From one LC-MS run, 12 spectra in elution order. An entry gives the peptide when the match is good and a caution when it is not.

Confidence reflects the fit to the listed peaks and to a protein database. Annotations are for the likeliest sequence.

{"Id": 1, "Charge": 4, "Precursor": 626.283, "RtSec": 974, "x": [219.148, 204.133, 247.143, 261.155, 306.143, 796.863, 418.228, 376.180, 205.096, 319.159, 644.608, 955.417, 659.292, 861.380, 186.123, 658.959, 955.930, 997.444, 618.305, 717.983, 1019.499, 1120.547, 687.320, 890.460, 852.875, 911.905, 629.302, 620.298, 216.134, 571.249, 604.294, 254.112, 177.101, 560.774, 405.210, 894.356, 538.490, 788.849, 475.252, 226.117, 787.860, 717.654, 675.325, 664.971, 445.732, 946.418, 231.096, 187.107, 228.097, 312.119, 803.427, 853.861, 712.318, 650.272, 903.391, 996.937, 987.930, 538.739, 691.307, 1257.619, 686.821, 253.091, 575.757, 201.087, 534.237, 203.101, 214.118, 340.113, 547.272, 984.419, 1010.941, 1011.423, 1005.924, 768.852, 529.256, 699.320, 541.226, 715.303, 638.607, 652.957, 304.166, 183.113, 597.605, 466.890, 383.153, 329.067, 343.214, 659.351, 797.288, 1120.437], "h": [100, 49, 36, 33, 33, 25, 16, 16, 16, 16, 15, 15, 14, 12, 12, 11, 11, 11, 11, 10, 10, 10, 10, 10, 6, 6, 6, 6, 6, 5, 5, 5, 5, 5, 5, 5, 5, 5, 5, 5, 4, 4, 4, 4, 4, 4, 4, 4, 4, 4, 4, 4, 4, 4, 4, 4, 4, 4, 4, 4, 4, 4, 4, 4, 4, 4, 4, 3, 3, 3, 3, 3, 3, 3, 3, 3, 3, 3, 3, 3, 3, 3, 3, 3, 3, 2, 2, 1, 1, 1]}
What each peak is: nothing assigned
Possible sequences: unassigned

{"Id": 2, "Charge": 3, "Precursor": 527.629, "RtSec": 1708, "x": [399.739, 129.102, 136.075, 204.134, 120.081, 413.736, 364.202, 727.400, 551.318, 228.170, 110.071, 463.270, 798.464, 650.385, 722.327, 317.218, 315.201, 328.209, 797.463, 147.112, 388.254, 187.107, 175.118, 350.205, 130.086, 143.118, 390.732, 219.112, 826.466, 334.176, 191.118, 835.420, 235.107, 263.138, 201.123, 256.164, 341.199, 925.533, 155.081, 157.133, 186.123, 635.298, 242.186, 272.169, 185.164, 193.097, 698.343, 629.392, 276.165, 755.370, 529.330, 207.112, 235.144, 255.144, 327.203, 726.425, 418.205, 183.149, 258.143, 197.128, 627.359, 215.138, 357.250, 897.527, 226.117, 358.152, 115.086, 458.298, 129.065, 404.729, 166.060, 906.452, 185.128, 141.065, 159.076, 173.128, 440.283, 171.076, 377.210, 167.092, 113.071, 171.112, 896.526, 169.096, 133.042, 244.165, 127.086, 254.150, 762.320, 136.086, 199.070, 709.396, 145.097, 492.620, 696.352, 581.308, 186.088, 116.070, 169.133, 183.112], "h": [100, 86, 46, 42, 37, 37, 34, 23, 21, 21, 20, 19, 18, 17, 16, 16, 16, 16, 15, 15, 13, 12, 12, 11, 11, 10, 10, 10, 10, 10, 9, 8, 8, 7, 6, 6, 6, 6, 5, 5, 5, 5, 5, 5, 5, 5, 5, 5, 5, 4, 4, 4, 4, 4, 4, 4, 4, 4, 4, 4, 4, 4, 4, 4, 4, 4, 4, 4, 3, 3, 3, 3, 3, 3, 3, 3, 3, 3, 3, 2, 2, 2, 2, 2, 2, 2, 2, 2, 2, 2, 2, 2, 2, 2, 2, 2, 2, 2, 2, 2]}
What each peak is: nothing assigned
Possible sequences: unidentified

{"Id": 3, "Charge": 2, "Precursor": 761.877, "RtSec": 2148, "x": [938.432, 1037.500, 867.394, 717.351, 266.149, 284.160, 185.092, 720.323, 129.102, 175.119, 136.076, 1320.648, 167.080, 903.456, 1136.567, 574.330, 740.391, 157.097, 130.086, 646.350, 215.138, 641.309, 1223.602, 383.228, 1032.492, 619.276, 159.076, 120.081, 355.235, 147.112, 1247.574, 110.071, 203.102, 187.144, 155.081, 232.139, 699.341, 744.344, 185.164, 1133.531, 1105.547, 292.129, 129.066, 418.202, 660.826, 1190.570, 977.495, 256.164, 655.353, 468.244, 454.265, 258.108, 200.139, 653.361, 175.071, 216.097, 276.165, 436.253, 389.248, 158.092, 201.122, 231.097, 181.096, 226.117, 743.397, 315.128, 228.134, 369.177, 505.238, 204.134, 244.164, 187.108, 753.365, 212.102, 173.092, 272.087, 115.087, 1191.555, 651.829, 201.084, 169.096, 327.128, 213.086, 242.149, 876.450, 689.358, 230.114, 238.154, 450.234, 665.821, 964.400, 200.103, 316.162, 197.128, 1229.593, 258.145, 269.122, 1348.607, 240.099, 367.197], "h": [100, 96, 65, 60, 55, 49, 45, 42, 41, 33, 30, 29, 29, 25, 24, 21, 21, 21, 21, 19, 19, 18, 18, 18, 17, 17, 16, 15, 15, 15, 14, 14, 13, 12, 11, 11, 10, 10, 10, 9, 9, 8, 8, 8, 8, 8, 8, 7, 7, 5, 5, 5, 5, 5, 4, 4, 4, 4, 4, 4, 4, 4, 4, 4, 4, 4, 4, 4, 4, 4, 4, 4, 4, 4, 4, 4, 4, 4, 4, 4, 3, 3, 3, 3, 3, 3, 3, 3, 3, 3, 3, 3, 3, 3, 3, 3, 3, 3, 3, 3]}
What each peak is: nothing assigned
Possible sequences: no reliable match

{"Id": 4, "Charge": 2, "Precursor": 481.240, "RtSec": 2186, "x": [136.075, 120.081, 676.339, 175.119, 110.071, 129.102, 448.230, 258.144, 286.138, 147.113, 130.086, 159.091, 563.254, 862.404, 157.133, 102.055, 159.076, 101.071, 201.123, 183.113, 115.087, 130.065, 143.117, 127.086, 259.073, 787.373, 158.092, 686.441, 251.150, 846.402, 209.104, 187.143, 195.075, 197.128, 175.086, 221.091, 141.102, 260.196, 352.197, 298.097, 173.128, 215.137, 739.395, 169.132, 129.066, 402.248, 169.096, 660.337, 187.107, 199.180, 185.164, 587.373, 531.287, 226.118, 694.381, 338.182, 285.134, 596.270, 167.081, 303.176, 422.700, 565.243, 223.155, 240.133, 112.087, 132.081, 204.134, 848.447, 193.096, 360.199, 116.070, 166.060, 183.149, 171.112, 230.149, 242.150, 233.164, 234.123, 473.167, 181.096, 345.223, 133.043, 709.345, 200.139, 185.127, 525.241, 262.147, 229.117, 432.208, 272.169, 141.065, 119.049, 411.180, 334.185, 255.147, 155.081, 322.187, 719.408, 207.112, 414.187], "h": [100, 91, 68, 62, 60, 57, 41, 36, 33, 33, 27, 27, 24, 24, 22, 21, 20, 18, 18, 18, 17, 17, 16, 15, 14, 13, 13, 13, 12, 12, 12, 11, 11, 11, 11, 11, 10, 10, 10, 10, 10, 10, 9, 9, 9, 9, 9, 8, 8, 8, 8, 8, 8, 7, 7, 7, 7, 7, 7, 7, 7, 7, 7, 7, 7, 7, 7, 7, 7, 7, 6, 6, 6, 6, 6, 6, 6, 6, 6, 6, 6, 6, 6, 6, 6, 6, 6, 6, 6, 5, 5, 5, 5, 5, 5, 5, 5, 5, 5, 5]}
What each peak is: nothing assigned
Possible sequences: unassigned

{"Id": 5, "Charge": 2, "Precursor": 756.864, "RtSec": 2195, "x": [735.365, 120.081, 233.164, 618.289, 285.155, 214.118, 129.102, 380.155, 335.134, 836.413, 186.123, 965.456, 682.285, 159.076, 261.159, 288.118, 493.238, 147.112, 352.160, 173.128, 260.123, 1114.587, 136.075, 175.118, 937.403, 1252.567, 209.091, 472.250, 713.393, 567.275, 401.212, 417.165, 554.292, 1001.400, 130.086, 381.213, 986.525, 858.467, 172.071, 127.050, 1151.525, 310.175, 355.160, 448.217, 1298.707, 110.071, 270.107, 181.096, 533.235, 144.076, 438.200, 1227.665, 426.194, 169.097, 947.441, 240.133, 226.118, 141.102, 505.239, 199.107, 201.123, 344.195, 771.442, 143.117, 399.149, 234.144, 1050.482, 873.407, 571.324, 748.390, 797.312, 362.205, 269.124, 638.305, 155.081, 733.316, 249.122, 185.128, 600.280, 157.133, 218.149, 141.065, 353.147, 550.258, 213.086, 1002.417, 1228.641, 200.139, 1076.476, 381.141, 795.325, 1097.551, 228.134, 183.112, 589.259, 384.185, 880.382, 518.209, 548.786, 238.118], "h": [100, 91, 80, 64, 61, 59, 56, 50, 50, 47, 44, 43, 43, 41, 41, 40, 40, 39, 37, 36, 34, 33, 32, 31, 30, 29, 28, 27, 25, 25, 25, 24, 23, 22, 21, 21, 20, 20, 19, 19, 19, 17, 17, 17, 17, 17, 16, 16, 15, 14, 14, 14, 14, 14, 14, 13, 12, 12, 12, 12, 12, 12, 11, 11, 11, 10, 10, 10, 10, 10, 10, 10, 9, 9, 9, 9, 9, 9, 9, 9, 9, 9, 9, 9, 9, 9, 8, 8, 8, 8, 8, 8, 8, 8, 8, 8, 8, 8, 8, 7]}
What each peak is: nothing assigned
Possible sequences: unknown

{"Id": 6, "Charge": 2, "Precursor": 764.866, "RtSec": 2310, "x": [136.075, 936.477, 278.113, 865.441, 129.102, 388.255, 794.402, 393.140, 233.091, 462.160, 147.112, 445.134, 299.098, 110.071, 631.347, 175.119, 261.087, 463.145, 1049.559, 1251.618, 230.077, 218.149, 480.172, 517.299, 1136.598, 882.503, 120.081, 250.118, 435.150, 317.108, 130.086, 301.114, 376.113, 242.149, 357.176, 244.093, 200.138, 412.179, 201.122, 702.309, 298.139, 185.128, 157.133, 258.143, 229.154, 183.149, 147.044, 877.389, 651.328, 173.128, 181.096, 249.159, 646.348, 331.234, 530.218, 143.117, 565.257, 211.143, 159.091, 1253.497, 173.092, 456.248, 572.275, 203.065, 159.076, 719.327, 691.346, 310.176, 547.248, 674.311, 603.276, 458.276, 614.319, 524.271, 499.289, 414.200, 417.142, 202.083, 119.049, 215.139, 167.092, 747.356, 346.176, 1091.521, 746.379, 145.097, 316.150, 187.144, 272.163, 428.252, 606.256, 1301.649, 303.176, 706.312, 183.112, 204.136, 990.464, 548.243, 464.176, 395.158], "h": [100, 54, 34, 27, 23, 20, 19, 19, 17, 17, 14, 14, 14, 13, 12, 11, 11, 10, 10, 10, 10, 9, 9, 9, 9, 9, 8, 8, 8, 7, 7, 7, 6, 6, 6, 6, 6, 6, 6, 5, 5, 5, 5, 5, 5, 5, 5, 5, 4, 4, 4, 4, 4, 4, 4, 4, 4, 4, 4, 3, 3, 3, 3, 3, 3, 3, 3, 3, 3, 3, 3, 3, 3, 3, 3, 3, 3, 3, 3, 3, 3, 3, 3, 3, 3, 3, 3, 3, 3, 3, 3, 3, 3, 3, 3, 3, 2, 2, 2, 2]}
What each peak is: nothing assigned
Possible sequences: unidentified

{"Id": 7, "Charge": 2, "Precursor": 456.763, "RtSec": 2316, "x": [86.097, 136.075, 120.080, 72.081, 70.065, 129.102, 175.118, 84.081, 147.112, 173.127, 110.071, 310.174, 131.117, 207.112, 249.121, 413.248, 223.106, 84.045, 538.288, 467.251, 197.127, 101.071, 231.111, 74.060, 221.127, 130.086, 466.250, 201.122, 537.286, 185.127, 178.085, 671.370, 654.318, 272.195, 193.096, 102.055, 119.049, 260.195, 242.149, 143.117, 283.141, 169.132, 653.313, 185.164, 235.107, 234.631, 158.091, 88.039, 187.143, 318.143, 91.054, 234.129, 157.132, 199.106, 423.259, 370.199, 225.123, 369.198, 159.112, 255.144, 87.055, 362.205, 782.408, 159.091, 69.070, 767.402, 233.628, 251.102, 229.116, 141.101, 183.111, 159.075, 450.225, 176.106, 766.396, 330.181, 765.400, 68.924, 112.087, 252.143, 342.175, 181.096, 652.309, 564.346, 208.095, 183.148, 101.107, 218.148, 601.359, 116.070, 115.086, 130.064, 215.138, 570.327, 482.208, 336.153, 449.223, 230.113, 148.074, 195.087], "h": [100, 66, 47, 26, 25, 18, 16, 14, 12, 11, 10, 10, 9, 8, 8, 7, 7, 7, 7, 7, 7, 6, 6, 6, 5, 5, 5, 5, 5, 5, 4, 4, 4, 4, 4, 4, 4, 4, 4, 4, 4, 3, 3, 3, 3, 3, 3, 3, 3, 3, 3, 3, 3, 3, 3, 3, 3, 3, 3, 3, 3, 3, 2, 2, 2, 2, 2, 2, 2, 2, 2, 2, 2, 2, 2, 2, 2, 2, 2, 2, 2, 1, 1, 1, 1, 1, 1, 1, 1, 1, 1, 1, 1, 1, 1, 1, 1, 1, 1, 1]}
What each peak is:
- 74.06: immonium T
- 84.05: immonium Q-NH3
- 84.08: immonium K-NH3
- 86.10: immonium L/I
- 101.07: immonium Q
- 101.11: immonium K
- 120.08: immonium F
- 129.10: y1-H2O
- 130.09: y1-NH3
- 136.08: immonium Y
- 147.11: y1
- 221.13: TF-CO internal
- 225.12: b2-NH3
- 230.11: QT internal
- 231.11: TF-H2O internal
- 242.15: b2
- 249.12: TF internal
- 310.17: y2
- 362.21: TFL internal
- 423.26: y3
- 570.33: y4
- 671.37: y5
- 782.41: y6-NH3
Possible sequences:
- LQTFLYK (prob. 0.75)
- another sequence or form (prob. 0.25)

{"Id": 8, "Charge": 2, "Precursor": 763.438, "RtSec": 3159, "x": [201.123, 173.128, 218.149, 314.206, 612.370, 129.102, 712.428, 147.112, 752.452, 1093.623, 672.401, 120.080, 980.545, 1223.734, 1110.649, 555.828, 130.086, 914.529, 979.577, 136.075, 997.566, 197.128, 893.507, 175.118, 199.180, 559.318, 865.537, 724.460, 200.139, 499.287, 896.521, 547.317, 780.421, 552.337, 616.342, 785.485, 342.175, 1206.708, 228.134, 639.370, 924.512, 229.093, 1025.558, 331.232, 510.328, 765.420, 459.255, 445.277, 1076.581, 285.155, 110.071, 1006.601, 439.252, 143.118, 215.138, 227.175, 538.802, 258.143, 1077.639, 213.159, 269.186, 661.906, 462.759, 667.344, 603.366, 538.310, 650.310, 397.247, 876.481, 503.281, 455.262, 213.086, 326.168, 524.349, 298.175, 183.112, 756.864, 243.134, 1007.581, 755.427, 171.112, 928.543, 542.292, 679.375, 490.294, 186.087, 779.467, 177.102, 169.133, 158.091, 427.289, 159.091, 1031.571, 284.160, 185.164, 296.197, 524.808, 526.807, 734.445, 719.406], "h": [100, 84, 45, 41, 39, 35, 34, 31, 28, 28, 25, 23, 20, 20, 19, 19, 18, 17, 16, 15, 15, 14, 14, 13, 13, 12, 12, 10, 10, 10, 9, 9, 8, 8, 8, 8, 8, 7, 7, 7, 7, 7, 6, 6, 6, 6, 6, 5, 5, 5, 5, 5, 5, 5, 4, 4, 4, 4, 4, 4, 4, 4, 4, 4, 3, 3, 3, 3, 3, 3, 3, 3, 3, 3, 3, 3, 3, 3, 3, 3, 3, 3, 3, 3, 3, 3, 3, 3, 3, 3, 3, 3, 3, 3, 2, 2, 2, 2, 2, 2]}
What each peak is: nothing assigned
Possible sequences: unidentified

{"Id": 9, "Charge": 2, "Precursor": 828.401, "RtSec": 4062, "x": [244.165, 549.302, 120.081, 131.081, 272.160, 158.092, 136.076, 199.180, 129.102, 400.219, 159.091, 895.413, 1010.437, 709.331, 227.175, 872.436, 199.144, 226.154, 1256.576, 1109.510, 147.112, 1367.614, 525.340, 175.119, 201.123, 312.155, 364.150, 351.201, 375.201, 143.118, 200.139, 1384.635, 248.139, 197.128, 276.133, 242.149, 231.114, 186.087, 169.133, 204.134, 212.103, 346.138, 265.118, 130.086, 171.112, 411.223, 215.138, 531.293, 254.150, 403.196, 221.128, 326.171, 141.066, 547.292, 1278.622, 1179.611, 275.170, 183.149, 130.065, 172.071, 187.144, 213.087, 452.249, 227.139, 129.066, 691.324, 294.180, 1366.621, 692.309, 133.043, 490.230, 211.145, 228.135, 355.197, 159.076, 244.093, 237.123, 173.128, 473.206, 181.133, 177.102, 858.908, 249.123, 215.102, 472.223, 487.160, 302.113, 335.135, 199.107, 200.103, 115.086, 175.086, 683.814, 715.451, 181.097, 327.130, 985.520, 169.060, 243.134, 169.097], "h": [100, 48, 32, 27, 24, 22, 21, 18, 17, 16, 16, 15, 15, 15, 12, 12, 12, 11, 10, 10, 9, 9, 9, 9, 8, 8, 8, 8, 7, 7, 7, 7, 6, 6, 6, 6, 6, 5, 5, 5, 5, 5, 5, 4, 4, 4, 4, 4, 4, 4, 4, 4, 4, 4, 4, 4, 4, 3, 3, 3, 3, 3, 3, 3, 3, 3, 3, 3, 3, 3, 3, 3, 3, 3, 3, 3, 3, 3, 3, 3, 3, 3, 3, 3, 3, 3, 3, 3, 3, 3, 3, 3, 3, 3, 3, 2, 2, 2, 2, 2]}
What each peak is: nothing assigned
Possible sequences: unassigned

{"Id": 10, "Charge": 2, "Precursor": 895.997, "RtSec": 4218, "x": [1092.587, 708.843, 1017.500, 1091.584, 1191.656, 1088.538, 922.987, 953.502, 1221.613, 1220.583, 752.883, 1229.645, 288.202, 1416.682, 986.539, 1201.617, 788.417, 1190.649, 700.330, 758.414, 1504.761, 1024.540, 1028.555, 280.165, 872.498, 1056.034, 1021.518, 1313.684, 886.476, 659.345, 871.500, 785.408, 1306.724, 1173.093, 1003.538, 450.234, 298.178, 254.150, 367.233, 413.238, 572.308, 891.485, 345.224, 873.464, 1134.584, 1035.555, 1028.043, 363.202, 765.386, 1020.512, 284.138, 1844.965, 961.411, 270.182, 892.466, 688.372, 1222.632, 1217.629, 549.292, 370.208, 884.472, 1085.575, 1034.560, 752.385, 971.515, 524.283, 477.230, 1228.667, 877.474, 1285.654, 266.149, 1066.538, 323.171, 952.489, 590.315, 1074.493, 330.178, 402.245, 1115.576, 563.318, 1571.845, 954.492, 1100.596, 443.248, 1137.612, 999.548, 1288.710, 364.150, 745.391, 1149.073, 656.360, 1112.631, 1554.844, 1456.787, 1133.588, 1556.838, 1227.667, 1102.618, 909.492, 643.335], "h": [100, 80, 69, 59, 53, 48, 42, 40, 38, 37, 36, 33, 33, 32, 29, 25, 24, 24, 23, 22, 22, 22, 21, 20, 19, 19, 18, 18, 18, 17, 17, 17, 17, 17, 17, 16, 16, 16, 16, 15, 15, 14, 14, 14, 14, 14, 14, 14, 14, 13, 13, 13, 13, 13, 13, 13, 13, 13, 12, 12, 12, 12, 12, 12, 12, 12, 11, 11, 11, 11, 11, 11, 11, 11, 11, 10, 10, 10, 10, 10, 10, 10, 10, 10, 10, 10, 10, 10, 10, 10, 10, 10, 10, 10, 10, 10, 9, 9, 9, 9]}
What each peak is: nothing assigned
Possible sequences: unknown

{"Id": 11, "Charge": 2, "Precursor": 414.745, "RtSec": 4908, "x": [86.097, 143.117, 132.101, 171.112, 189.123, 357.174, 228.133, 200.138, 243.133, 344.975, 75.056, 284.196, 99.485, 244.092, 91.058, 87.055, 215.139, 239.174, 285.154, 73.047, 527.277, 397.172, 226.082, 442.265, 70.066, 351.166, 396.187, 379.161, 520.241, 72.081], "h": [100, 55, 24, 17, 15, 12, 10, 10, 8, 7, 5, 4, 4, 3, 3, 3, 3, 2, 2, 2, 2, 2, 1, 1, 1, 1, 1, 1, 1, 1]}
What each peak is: nothing assigned
Possible sequences: none found

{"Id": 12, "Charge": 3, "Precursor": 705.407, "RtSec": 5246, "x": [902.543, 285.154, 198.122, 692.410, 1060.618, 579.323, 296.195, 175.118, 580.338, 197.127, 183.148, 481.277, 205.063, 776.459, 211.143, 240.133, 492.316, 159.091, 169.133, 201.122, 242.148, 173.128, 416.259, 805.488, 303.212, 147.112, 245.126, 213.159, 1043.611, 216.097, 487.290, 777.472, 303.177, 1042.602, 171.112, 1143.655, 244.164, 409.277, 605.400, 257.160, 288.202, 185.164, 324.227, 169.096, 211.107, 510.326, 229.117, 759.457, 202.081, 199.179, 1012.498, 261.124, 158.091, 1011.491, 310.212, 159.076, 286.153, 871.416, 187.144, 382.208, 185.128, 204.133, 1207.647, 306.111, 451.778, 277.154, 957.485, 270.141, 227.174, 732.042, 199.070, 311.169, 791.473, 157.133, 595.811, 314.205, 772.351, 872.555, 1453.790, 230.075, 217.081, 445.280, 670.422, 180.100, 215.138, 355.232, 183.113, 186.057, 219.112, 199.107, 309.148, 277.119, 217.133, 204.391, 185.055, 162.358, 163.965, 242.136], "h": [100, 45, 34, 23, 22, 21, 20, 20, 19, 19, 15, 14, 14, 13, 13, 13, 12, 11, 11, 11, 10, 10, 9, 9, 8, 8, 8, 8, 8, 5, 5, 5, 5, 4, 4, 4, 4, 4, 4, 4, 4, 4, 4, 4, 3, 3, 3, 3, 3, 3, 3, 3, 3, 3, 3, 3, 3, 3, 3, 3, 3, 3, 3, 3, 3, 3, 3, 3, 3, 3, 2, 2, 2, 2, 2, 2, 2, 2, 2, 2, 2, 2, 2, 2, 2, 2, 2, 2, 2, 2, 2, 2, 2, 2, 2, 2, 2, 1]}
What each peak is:
- 158.09: y1-NH3
- 175.12: y1
- 219.11: b2
- 242.15: AVA internal
- 296.20: ISI-H2O internal
- 314.21: ISI internal
- 324.23: PLI internal
- 355.23: AVAI internal
- 451.78: y8++
- 487.29: YPLI internal
- 579.32: y5
- 692.41: y6
- 805.49: y7
- 902.54: y8
Possible sequences:
- FAVAISIIFSYPLIFVGTR (prob. 0.75)
- another sequence or form (prob. 0.25)

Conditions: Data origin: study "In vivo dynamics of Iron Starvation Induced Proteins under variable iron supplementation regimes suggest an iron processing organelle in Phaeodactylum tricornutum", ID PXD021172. Derived from Phaeodactylum tricornutum. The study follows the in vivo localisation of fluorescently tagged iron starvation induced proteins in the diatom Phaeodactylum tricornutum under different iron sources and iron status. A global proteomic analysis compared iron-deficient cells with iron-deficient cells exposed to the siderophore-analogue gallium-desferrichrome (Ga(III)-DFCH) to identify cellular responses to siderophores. Sample conditions: material: cells. Digest: trypsin. The spectra were recorded on Q Exactive Plus.